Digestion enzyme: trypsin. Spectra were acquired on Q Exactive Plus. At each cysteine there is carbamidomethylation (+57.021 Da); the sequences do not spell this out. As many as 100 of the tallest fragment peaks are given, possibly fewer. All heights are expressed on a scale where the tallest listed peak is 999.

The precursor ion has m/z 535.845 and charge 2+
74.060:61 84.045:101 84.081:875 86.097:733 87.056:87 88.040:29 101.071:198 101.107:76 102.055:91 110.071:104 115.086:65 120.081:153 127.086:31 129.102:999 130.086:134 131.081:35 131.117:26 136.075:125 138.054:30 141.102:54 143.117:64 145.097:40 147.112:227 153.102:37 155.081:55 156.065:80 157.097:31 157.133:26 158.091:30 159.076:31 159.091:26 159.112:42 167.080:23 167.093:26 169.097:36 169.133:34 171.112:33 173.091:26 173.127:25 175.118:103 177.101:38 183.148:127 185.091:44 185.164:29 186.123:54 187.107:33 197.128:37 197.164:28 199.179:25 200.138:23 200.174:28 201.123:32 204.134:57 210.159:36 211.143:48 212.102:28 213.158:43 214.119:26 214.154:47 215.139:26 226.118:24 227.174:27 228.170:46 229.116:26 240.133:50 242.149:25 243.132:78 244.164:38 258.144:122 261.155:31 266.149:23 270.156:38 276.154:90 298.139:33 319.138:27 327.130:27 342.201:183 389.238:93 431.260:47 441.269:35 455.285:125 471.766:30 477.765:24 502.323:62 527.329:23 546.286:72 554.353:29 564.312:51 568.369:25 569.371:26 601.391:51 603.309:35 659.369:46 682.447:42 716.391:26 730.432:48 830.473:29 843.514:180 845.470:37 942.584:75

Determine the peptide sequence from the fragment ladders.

The precursor is at m/z 535.845, its charge is 2+, and its neutral mass is 1069.675 Da.

y ladder as read from the C-terminus, with water plus a proton (19.018) as the base:
y1 147.112: +128.094 = K
y2 276.154: +129.042 = E
y3 389.238: +113.084 = L/I
y4 502.323: +113.085 = L/I
y5 601.391: +99.068 = V
y6 730.432: +129.041 = E
y7 843.514: +113.082 = L/I
y8 942.584: +99.070 = V
From the final y ion to the whole peptide (MH+): 128.10 = K

Here is the b series, read from the N-terminus and starting from a proton (1.007):
b2 228.170: +227.163 = maybe K + V; order not shown
b ion 682.447: +454.277 = a gap of unknown composition
What is left from the last b ion to MH+ less water: 370.23 = a gap of unknown composition

The peptide that matches is KVLEVLIEK, with a calculated mass of 1069.675 Da. Caveat: nothing in these steps tells L from I.

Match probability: 0.99
Ions assigned:
84.045: immonium E-H2O
84.081: immonium K-NH3
86.097: immonium L/I
101.107: a1
102.055: immonium E
129.102: y1-H2O
130.086: y1-NH3
147.112: y1
200.174: a2
210.159: b2-H2O
211.143: b2-NH3
228.170: b2
258.144: y2-H2O
276.154: y2
342.201: VLE internal
389.238: y3
441.269: VLEV internal
455.285: LEVL internal
502.323: y4
527.329: p-NH3^2+
601.391: y5
682.447: b6
730.432: y6
843.514: y7
942.584: y8